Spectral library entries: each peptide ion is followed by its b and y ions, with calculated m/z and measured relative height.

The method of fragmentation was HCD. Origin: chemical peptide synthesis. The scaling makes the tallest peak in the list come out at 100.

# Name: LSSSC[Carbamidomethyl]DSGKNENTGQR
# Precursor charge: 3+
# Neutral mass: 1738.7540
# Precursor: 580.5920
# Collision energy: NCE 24
Mass | int | Ion
----- | ----- | -----
201.123 | 23 | b2
288.148 | 2 | y5^2+
288.155 | 2 | b3
360.199 | 3 | y3
375.187 | 1 | b4
461.247 | 3 | y4
545.765 | 9 | y10^2+
583.243 | 6 | b11^2+
603.279 | 8 | y11^2+
640.265 | 1 | b12^2+
650.245 | 2 | b6
683.294 | 13 | y12^2+
690.788 | 1 | b13^2+
704.332 | 2 | y6
726.810 | 20 | y13^2+
770.326 | 100 | y14^2+
813.842 | 62 | y15^2+

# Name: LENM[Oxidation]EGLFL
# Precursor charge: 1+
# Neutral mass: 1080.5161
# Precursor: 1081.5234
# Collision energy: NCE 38
Mass | int | Ion
----- | ----- | -----
132.102 | 3 | y1
243.134 | 82 | b2
279.170 | 26 | y2
357.177 | 100 | b3
504.212 | 24 | b4
690.276 | 7 | b6

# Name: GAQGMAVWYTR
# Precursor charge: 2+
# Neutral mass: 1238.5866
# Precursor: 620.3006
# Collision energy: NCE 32
Mass | int | Ion
----- | ----- | -----
129.066 | 18 | b2
175.119 | 16 | y1
257.124 | 10 | b3
276.167 | 11 | y2
314.146 | 11 | b4
439.230 | 24 | y3
625.309 | 66 | y4
724.378 | 44 | y5
795.415 | 70 | y6
801.371 | 3 | b8
926.455 | 29 | y7
983.477 | 100 | y8
1111.535 | 4 | y9

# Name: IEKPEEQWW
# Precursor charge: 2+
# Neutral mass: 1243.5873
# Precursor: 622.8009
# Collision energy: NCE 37
Mass | int | Ion
----- | ----- | -----
205.097 | 100 | y1
243.134 | 27 | b2
391.176 | 29 | y2
726.367 | 9 | b6
854.425 | 37 | b7
874.373 | 10 | y6
1002.468 | 18 | y7